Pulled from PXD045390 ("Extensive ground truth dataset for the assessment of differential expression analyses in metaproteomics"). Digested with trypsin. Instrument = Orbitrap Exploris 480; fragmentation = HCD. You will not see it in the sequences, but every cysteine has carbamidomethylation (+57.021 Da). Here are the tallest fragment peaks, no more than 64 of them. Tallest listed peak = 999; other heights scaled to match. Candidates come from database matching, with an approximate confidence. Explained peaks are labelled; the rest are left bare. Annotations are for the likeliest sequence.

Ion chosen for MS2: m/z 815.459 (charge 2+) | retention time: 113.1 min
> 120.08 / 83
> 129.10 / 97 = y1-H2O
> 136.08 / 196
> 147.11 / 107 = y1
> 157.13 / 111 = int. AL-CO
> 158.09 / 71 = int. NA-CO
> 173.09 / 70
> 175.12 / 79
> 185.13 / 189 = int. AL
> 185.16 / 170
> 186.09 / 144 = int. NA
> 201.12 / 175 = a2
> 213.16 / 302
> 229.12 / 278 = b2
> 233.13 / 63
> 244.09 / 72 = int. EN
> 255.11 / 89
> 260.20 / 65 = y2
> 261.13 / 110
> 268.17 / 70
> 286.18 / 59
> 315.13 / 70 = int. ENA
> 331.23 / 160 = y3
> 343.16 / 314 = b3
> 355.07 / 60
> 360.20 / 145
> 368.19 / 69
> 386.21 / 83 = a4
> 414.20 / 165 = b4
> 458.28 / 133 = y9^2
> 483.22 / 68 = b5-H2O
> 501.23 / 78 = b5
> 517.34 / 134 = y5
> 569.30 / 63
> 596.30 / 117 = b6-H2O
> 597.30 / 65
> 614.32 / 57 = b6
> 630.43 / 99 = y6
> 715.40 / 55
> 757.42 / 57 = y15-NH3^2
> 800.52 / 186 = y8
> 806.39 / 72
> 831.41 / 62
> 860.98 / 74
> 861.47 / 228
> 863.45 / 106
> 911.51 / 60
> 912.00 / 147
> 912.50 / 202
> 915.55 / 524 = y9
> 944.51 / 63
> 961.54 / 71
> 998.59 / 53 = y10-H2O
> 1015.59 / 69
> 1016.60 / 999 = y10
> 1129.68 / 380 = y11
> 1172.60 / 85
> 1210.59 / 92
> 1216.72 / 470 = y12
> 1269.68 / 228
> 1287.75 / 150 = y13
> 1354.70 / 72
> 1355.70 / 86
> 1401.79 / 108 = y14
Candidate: VENASLTN[Deamidated]GILSVALK - high
Chemical formula: C71H124N18O25 | Share of listed intensity explained: 62% | Bond coverage: 12 of 15 | Order taken from the database: V1-E2, G9-I10, S12-V13